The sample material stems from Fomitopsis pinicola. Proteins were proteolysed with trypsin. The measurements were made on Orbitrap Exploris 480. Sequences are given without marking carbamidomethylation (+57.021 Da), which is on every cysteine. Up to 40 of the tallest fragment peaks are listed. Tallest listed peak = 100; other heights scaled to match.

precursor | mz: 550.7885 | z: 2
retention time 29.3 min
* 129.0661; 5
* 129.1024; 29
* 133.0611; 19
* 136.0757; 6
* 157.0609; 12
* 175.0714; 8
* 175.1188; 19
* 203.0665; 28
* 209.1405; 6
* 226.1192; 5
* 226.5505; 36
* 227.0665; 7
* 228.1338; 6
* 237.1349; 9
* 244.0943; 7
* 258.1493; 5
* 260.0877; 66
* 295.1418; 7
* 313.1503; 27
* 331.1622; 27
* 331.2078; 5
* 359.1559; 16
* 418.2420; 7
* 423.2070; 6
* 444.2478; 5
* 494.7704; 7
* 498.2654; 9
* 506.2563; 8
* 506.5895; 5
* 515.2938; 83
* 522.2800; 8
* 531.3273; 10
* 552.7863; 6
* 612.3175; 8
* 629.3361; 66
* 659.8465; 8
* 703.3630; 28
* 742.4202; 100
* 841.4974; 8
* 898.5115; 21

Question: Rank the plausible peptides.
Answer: SDGVLNPSGVR (prob. 99%)

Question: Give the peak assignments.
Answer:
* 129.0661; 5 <?>
* 129.1024; 29 <?>
* 133.0611; 19 <?>
* 136.0757; 6 <?>
* 157.0609; 12 <?>
* 175.0714; 8 <a2>
* 175.1188; 19 <y1>
* 203.0665; 28 <b2>
* 209.1405; 6 <?>
* 226.1192; 5 <?>
* 226.5505; 36 <?>
* 227.0665; 7 <?>
* 228.1338; 6 <int. LN>
* 237.1349; 9 <?>
* 244.0943; 7 <?>
* 258.1493; 5 <y5++>
* 260.0877; 66 <b3>
* 295.1418; 7 <?>
* 313.1503; 27 <?>
* 331.1622; 27 <a4>
* 331.2078; 5 <y3>
* 359.1559; 16 <b4>
* 418.2420; 7 <y4>
* 423.2070; 6 <?>
* 444.2478; 5 <?>
* 494.7704; 7 <?>
* 498.2654; 9 <y5-NH3>
* 506.2563; 8 <?>
* 506.5895; 5 <?>
* 515.2938; 83 <y5>
* 522.2800; 8 <?>
* 531.3273; 10 <?>
* 552.7863; 6 <?>
* 612.3175; 8 <?>
* 629.3361; 66 <y6>
* 659.8465; 8 <?>
* 703.3630; 28 <?>
* 742.4202; 100 <y7>
* 841.4974; 8 <?>
* 898.5115; 21 <y9>